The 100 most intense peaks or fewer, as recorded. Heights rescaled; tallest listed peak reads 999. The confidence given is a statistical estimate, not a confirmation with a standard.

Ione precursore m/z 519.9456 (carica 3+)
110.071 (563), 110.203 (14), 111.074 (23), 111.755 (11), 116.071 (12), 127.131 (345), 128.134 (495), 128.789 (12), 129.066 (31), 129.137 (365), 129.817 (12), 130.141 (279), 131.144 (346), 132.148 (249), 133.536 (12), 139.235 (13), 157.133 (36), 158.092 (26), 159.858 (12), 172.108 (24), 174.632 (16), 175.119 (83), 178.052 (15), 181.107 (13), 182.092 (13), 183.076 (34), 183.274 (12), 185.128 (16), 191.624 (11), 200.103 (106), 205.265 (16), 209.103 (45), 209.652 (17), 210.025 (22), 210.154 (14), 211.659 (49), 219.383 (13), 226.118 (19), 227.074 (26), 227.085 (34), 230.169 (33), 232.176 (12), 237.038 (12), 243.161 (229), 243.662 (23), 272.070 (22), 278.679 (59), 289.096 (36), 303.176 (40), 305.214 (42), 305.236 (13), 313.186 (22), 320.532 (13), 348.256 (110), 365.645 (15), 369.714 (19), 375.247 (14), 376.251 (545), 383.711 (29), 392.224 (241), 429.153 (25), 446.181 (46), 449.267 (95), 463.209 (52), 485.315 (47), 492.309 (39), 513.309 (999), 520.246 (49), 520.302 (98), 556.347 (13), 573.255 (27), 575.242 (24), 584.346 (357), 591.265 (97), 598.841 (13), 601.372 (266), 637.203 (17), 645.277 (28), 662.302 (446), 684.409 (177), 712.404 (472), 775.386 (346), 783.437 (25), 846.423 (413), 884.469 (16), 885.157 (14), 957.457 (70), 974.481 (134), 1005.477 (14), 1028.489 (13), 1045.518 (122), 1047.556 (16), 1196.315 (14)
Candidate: (tmtpro)-AHAQALAQC(cam)QR
Reliability: almost certain
PTMs: a TMTpro tag on the N-terminus and carbamidomethylation on C9; Molecular formula: C58[13C]7H109N21[15N]2O19S; Monoisotopic mass: 1556.8166 Da; Error: -1.1 ppm; Backbone bonds with an ion: 10 of 10; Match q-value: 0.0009; Precursor neutral mass: 1556.815 Da; Order not fixed by the main ion series: none
Peak identities: imm(H) at 110.071; imm(H) iso1 at 111.074; reporter ion at 127.131; reporter ion at 128.134; reporter ion at 129.137; reporter ion at 130.141; reporter ion at 131.144; reporter ion at 132.148; int(AL-CO) at 157.133; y1-NH3 at 158.092; int(AQ-CO) at 172.108; y1 at 175.119; int(HA-CO) at 181.107; int(AL) at 185.128; int(AQ) at 200.103; int(HA) at 209.103; int(QC(cam)) at 289.096; y2 at 303.176; whole tag at 305.214; int(QAL) at 313.186; a1 at 348.256; b1 at 376.251; b5-NH3²⁺ at 383.711; b5²⁺ at 392.224; y3-NH3 at 446.181; y3 at 463.209; a2 at 485.315; b2 at 513.309; a3 at 556.347; y4-H2O at 573.255; b3 at 584.346; y4 at 591.265; y5-NH3 at 645.277; y5 at 662.302; a4 at 684.409; b4 at 712.404; y6 at 775.386; b5 at 783.437; y7 at 846.423; y8-NH3 at 957.457; y8 at 974.481; y9-NH3 at 1028.489; y9 at 1045.518

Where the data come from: The enzyme used for digestion was trypsin. Recorded on Orbitrap Exploris 480. These are deconvoluted peaks, so an ion of higher charge, the precursor included, can appear at its 1+ m/z.